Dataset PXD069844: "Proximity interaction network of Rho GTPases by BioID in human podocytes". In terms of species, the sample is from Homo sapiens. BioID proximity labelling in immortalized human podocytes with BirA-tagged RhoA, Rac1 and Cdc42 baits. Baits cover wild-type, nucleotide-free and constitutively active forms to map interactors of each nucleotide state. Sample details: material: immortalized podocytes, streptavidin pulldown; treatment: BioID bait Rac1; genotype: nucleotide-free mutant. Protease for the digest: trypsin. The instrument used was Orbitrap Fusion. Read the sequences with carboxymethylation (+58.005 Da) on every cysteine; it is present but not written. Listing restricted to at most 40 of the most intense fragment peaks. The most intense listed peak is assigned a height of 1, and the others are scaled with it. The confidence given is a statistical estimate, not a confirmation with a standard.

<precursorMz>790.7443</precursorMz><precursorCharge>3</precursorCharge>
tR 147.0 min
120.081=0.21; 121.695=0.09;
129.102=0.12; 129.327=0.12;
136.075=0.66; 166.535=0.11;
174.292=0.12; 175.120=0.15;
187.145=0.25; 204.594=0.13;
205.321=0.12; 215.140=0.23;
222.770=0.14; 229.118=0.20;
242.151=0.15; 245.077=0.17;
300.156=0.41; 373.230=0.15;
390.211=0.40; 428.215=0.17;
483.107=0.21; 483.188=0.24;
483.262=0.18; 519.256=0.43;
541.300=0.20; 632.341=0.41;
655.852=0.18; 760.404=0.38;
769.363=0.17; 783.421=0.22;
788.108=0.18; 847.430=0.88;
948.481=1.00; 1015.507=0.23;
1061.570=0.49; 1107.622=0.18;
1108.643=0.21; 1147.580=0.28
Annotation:
175.120: y1
390.211: y3
519.256: y4
632.341: y5
760.404: y6
847.430: y7
948.481: y8
1061.570: y9
229.118: b2
300.156: b3
541.300: b5
783.421: b7
1015.507: b9-H2O
187.145: internal LT-CO
215.140: internal LT
242.151: internal LQ
428.215: internal DALQ
136.075: Imm-Y
Putative peptide: IDALQLEYSYLLTSQLESQR
Reliability: 99%
Calculated monoisotopic mass: 2369.2115 Da
Error: -0.2 ppm
Protein match: BRCA1-associated protein (BRAP, Q7Z569)
Location: 401-420
Residues whose order the peaks leave open: I1-D2, L4-Q5, L6-E7, Y8-L11, S18-Q19